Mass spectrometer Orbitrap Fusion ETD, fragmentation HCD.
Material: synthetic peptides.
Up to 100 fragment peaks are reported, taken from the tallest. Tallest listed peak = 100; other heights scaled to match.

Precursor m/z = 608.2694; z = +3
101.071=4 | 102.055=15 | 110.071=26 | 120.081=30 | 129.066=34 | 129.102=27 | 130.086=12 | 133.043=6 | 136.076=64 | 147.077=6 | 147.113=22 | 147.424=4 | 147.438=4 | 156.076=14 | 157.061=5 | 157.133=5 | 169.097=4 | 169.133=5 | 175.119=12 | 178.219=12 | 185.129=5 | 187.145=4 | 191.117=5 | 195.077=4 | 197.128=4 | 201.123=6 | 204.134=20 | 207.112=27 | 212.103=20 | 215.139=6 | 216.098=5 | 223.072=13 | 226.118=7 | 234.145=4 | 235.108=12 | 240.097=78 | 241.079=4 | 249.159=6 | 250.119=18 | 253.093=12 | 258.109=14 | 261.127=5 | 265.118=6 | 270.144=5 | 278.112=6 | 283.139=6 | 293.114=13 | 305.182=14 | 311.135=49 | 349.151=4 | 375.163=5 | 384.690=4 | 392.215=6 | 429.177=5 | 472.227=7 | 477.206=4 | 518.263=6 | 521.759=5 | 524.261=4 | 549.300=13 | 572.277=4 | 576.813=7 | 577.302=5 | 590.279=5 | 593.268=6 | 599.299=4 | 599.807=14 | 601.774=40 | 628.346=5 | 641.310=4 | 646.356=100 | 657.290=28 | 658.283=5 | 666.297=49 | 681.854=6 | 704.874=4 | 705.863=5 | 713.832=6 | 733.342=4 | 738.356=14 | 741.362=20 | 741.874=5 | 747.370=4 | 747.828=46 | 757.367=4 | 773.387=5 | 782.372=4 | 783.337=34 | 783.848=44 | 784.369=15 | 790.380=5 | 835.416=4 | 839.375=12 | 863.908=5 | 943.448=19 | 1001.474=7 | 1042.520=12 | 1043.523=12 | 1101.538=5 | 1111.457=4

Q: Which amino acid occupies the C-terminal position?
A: That is lysine (K).

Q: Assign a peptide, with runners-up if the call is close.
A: EQAYEC(cam)VC(cam)HPPFTGK
Confidence: firm
Alternatives: none

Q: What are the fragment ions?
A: 101.071 immonium Q | 102.055 a1 | 110.071 immonium H | 120.081 immonium F | 129.102 y1-H2O | 130.086 y1-NH3 | 133.043 immonium C(cam) | 136.076 immonium Y | 147.113 y1 | 204.134 y2 | 207.112 int. AY-CO | 235.108 int. AY | 240.097 b2-H2O | 241.079 b2-NH3 | 258.109 b2 | 265.118 int. YE-CO | 293.114 int. YE | 305.182 y3 | 311.135 b3-H2O | 392.215 y7^2 | 472.227 y8^2 | 521.759 y9^2 | 549.300 y5 | 593.268 y10-NH3^2 | 601.774 y10^2 | 628.346 y6-H2O | 646.356 y6 | 657.290 y11-H2O^2 | 666.297 y11^2 | 747.828 y12^2 | 783.337 y13^2 | 783.848 y13^2 M+1 | 943.448 y8 | 1042.520 y9 | 1043.523 y9 M+1

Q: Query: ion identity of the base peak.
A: Ion y6 is the peak at m/z 646.356: the last 6 residues (PPFTGK), charge 1+.

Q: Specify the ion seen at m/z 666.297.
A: m/z 666.297 corresponds to y11^2, i.e. the last 11 residues (ECVCHPPFTGK), charge 2+.